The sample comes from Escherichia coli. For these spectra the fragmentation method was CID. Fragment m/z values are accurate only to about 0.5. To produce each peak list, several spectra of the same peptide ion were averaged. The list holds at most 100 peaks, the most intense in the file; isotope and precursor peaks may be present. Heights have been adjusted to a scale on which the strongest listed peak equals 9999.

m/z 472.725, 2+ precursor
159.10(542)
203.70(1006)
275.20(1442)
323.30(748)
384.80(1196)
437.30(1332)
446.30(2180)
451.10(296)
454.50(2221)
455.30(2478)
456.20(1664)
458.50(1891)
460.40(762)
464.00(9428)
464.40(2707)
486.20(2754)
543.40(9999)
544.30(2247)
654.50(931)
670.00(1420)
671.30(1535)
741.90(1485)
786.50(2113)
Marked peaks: 159.10 b2; 275.20 y3; 437.30 y9(2+); 464.00 p-18(2+); 486.20 y5; 543.40 y6; 544.30 y6 isotope; 671.30 y7; 786.50 y8
Match: ASDQGPNAGK
Est. probability: 0.99
PTMs: none; Formula: C37H61N13O16; Theoretical neutral mass: 943.4359 Da; Share of listed intensity explained: 60%; Cleavages seen: 6 of 9; From protein: Oligopeptidase A (prlC, P27298); Protein positions: 243-252; Protein's organism: Escherichia coli